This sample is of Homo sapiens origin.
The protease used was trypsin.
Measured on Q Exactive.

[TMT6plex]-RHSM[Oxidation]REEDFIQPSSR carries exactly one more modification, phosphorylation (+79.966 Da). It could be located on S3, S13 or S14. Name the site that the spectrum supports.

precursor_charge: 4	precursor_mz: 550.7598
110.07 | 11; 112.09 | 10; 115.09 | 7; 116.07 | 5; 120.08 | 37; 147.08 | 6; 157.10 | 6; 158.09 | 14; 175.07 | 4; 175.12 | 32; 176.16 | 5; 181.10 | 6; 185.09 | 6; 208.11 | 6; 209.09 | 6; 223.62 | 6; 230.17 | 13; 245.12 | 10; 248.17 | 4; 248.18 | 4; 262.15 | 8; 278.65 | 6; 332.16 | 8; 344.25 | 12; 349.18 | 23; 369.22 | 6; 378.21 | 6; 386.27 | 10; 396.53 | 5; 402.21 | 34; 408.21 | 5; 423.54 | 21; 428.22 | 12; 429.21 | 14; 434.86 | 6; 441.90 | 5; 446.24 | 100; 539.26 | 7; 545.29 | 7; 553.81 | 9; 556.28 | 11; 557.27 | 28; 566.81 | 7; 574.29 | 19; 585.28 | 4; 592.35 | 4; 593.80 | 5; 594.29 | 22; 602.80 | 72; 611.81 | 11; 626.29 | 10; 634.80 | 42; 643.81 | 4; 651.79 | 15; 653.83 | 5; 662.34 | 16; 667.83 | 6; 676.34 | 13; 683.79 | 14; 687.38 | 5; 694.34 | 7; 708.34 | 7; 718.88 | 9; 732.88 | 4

Judged by y3 at 349.18, y4 at 446.24 and y5 at 574.29, the fit is to S3 and not to S13. When tested against y3 at 349.18, y4 at 446.24 and y5 at 574.29, the placement at S3 holds and the placement at S14 does not. The modification is placed on S3, which gives [TMT6plex]-RHS[Phospho]M[Oxidation]REEDFIQPSSR.

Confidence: 99%
What each peak is: 110.07: imm. H, 112.09: imm. R-NH3, 120.08: imm. F, 147.08: int(SS-CO), 157.10: int(PS-CO), 158.09: y1-NH3, 175.07: int(SS), 175.12: y1, 185.09: int(PS), 223.62: y4²⁺, 230.17: whole tag, 245.12: y2-NH3, 262.15: y2, 278.65: y5-H2O²⁺, 332.16: y3-NH3, 349.18: y3, 386.27: b1, 428.22: y4-H2O, 429.21: y4-NH3, 446.24: y4, 556.28: y5-H2O, 557.27: y5-NH3, 574.29: y5, 592.35: b3-H3PO4, 634.80: b8-H3PO4²⁺, 662.34: a3, 683.79: b8²⁺, 687.38: y6, 708.34: b9-H3PO4²⁺